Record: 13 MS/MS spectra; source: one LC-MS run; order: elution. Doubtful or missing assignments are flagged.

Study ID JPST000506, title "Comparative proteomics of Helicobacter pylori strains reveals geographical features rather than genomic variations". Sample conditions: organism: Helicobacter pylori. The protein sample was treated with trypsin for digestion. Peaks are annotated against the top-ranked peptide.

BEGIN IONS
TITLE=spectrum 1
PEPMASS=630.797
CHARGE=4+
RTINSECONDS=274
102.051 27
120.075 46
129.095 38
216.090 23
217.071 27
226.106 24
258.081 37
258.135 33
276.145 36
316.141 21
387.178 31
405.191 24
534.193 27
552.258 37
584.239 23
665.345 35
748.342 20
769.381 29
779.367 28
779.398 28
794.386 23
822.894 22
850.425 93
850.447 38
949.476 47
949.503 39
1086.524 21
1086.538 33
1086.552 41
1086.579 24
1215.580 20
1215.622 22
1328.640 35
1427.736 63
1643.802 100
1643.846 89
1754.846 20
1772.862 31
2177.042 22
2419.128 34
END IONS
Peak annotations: 405.191 is y3; 552.258 is y4; 665.345 is y5; 779.398 is y6; 850.425 is y7; 949.503 is y8; 1086.552 is y9; 1215.580 is y10; 1427.736 is y12; 1643.846 is y14; 1772.862 is y15; 2177.042 is y18; 2419.128 is y20; 748.342 is b6; 387.178 is y3-H2O; 1754.846 is y15-H2O; 584.239 is b5-NH3
Candidate: TNKPC(+57.02)FESEVLEHVANLFEEK
Match confidence: very strong, 99%
PTMs: carbamidomethylation on C5 | Molecular formula: C111H170N28O37S | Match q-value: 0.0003 | Protein's organism: Helicobacter pylori

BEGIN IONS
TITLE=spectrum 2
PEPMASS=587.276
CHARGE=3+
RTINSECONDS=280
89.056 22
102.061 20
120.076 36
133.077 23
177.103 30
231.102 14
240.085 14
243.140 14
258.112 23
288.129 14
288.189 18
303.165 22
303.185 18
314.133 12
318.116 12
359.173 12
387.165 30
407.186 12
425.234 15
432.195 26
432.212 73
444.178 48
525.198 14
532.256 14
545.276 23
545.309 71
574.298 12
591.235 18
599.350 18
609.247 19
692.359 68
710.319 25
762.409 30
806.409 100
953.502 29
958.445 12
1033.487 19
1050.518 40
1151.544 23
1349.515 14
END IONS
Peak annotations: 432.212 is y4; 545.309 is y5; 806.409 is y7; 953.502 is y8; 1050.518 is y9; 258.112 is b2; 710.319 is b6; 387.165 is b3-H2O; 359.173 is int PFN
Candidate: EQFGFTPFNFIEGAR
Match confidence: strong, 90%
PTMs: none | Molecular formula: C83H114N20O23 | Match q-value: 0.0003 | Protein's organism: Helicobacter pylori

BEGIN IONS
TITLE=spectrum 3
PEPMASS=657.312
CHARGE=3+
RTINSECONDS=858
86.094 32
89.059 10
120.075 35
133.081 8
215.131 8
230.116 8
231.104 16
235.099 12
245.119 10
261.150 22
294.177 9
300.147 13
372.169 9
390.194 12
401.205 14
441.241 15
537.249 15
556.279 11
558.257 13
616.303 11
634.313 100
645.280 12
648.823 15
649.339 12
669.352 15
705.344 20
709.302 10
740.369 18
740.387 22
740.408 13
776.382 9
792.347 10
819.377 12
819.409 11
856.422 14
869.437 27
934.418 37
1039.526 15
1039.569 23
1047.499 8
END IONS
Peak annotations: 261.150 is y3; 390.194 is y4; 634.313 is y6; 705.344 is y7; 934.418 is y9; 1047.499 is y10; 776.382 is b7; 616.303 is y6-H2O; 86.094 is imm(L/I)
Candidate: LTIDFEGFIDNAPFEGGK
Match confidence: strong, 90%
PTMs: none | Molecular formula: C91H132N20O29 | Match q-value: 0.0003 | Protein's organism: Helicobacter pylori

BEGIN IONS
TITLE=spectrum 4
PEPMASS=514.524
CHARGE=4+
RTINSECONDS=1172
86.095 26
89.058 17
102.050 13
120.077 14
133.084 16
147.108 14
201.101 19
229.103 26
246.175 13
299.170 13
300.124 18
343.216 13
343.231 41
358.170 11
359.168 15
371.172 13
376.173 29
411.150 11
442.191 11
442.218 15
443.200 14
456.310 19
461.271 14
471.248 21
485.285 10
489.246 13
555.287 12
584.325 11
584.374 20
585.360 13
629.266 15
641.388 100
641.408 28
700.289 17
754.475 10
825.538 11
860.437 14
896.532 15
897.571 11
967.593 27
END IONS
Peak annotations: 343.231 is y3; 456.310 is y4; 584.374 is y6; 641.408 is y7; 754.475 is y8; 967.593 is y11; 860.437 is b7; 358.170 is b3-H2O; 299.170 is int IGAG; 371.172 is int PMAA; 86.095 is imm(L/I)
Candidate: EVFLIEEPMAAAIGAGLPVK
Match confidence: strong, 90%
PTMs: none | Molecular formula: C95H155N21O27S | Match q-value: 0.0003

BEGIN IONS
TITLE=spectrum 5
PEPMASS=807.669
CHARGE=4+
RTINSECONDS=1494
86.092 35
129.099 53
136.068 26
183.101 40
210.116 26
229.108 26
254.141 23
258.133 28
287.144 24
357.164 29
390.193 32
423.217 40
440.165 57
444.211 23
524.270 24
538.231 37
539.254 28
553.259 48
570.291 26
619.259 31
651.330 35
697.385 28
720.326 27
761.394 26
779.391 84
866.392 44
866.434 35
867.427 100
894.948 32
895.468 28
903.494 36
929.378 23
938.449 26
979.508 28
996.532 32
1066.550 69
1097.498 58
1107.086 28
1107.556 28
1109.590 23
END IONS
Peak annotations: 423.217 is y3; 651.330 is y5; 779.391 is y7; 390.193 is y7^2; 866.434 is y8; 979.508 is y9; 1066.550 is y10; 570.291 is b6; 903.494 is b18^2; 996.532 is b20^2; 761.394 is y7-H2O; 553.259 is b6-NH3
Candidate: QVDGGLKPVFALGHSLGEVSAVSLSGALDFEK
Match confidence: strong, 90%
PTMs: none | Molecular formula: C145H231N37O46 | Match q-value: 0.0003 | Protein's organism: Helicobacter pylori

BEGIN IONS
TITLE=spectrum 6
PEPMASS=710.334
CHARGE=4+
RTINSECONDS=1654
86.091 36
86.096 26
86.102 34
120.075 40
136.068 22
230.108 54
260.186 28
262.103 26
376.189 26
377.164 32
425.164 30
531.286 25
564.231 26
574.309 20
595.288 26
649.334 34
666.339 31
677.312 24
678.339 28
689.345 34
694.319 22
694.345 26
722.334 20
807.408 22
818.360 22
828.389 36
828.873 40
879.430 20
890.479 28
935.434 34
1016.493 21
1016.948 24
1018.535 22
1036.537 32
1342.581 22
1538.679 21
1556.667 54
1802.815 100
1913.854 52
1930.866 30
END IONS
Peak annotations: 574.309 is y5; 689.345 is y6; 1556.667 is y13; 828.389 is y14^2; 1802.815 is y15; 1930.866 is y16; 531.286 is b5; 694.345 is b6; 1036.537 is b9; 1538.679 is y13-H2O; 1913.854 is y16-NH3; 677.312 is b6-NH3; 890.479 is b8-H2O; 1018.535 is b9-H2O; 86.096 is imm(L/I)
Candidate: VGIFNYITQFVNTHQEEEDENALK
Match confidence: strong, 90%
PTMs: none | Molecular formula: C126H188N32O43 | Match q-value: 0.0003 | Protein's organism: Helicobacter pylori

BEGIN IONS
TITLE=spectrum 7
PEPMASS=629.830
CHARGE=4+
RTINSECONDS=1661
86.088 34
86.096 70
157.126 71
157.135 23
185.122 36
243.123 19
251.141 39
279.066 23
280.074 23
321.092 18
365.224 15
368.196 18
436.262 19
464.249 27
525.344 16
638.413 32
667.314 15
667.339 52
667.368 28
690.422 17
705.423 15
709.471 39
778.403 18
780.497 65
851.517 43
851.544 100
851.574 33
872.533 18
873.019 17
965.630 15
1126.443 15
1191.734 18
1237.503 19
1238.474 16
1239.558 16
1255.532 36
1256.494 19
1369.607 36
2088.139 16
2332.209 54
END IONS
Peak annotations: 525.344 is y4; 709.471 is y6; 780.497 is y7; 851.544 is y8; 872.533 is y16^2; 2088.139 is y19; 2332.209 is y21; 157.135 is a2; 86.096 is imm(L/I)
Candidate: ALEDNDDPNRIADLIAAALHLKK
Match confidence: strong, 90%
PTMs: none | Molecular formula: C109H182N32O36 | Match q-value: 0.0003 | Protein's organism: Helicobacter pylori

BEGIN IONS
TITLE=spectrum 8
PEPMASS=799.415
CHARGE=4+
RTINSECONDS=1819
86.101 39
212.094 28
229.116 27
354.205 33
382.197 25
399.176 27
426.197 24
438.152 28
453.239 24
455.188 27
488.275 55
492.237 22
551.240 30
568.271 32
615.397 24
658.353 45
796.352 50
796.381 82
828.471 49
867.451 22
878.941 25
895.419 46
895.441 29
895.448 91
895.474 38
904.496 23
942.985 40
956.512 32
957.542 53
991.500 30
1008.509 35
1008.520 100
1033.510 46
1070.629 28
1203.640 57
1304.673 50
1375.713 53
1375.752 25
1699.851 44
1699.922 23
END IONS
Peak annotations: 904.496 is y8; 1203.640 is y11; 1304.673 is y12; 1375.713 is y13; 1699.922 is y17; 942.985 is y20^2
Candidate: (+42.01)-MNQEILDVLIVGAGPGGIATAVEC(+57.02)EIAGVKK
Match confidence: weak, 60%

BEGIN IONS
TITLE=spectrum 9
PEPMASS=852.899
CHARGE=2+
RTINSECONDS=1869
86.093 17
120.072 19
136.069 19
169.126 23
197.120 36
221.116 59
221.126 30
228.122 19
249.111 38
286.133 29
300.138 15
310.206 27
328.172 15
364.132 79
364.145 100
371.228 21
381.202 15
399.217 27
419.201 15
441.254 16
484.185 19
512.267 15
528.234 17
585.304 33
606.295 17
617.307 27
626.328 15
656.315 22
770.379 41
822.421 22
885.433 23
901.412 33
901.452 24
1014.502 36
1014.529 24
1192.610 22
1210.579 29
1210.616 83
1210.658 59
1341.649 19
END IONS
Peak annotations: 381.202 is y3; 585.304 is y5; 770.379 is y7; 901.412 is y8; 1014.502 is y9; 1210.616 is y11; 1341.649 is y12; 364.145 is b3; 1192.610 is y11-H2O; 221.126 is a2; 626.328 is int PVLMNA; 86.093 is imm(L/I)
Candidate: TFDMPVLMNAFGSFK
Match confidence: strong, 90%
PTMs: none | Molecular formula: C79H117N17O21S2 | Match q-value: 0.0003

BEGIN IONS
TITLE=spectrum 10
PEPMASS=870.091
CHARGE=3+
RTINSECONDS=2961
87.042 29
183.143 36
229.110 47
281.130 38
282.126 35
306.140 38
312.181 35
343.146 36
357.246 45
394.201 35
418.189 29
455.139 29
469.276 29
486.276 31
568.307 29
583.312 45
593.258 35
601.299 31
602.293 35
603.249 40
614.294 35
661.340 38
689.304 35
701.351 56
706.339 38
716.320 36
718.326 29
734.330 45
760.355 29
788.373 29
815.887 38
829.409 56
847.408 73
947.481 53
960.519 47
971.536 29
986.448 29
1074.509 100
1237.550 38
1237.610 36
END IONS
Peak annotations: 357.246 is y3; 1074.509 is y9; 1237.550 is y10; 306.140 is b3; 734.330 is b6; 960.519 is b8; 583.312 is y5-H2O; 815.887 is y14-H2O^2; 603.249 is b5-H2O; 716.320 is b6-H2O; 829.409 is b7-H2O
Candidate: FGTEWIILPNSLYGTWEDEPIK
Match confidence: very weak, 35%
Other candidates: FGTEWIILPNSLYGTWEDEPLK (very weak, 25%)
The I/L forms fit the peaks equally well.

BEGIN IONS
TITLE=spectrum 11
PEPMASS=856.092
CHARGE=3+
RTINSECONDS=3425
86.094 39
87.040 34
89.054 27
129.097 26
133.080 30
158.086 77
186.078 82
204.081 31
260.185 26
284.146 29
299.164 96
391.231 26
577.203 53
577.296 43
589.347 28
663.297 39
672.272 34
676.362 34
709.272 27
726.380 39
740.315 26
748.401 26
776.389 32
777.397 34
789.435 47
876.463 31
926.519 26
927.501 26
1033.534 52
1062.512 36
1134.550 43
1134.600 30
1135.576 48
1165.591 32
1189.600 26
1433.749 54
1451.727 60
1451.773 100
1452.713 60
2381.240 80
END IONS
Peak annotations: 391.231 is y3; 577.296 is y5; 676.362 is y6; 789.435 is y7; 926.519 is y8; 1451.773 is y13; 726.380 is y13^2; 1033.534 is y19^2; 1134.550 is y21^2; 2381.240 is y22; 299.164 is b3; 1433.749 is y13-H2O; 86.094 is imm(L/I)
Candidate: NALSDGANMLKPGELEHLVADMLK
Match confidence: strong, 90%
PTMs: none | Molecular formula: C110H184N30O36S2 | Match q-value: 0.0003 | Protein's organism: Helicobacter pylori

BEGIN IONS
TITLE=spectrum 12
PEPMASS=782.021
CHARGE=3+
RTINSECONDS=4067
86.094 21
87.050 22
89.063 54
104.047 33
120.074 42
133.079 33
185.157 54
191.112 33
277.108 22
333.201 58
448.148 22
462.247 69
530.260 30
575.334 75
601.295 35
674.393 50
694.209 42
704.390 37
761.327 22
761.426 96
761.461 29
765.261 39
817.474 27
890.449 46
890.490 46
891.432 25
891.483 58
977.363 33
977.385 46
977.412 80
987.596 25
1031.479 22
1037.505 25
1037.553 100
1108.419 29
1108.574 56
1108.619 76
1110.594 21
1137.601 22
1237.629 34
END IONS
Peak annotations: 462.247 is y4; 575.334 is y5; 674.393 is y6; 761.426 is y7; 890.490 is y8; 1037.553 is y9; 1108.574 is y10; 530.260 is b5; 601.295 is b6; 977.412 is b9; 1108.419 is b10; 448.148 is int AM(+15.99)ND; 86.094 is imm(L/I)
Candidate: VLADMAM(+15.99)NDMQAFESVLESVK
Match confidence: moderate, 75%
Other candidates: VLADMAMNDM(+15.99)QAFESVLESVK (very weak, 15%)
The doubt is over which residue is modified.
Protein's organism: Helicobacter pylori

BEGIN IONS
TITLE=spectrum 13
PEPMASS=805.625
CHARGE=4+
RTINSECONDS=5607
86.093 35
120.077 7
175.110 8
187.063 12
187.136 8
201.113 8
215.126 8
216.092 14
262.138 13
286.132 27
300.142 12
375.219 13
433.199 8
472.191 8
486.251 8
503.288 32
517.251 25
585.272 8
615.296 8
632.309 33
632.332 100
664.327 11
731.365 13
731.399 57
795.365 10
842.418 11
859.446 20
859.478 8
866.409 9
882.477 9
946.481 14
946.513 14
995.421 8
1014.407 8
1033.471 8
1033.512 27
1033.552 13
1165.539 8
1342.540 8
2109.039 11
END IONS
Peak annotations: 503.288 is y4; 632.332 is y5; 731.399 is y6; 859.478 is y7; 946.481 is y8; 1033.512 is y9; 472.191 is b5; 585.272 is b6; 615.296 is y5-NH3; 842.418 is y7-NH3; 86.093 is imm(L/I)
Candidate: DAIGDLFSQITESAHTEEELSSQVEQLSR
Match confidence: weak, 60%